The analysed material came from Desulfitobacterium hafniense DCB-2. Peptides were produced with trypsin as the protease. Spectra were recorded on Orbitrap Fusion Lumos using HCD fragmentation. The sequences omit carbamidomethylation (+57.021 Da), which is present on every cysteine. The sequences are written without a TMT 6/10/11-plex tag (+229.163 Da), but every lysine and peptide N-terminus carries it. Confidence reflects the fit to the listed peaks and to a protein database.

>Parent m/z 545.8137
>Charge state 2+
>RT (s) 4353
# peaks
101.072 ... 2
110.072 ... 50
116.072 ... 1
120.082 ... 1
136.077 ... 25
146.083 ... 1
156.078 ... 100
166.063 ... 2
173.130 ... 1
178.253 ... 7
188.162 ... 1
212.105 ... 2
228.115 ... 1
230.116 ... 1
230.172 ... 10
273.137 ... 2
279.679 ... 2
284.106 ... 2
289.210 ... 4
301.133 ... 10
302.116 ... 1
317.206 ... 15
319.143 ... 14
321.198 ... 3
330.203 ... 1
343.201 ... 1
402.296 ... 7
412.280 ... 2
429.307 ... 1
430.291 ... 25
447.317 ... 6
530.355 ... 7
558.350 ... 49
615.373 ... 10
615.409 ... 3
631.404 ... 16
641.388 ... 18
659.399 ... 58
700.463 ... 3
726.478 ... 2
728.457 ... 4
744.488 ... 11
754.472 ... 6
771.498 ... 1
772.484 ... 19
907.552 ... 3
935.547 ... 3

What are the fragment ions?
101.072: imm(Q), 110.072: imm(H), 136.077: imm(Y), 156.078: y1, 212.105: QT-H2O internal, 230.116: QT internal, 230.172: tag ion, 289.210: a1, 301.133: y2-H2O, 317.206: b1, 319.143: y2, 343.201: IQT internal, 402.296: a2, 412.280: b2-H2O, 430.291: b2, 530.355: a3, 558.350: b3, 631.404: a4, 641.388: b4-H2O, 659.399: b4, 744.488: a5, 754.472: b5-H2O, 772.484: b5, 907.552: a6, 935.547: b6

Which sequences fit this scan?
  SIQTLYH | high

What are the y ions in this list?
y1 and y2.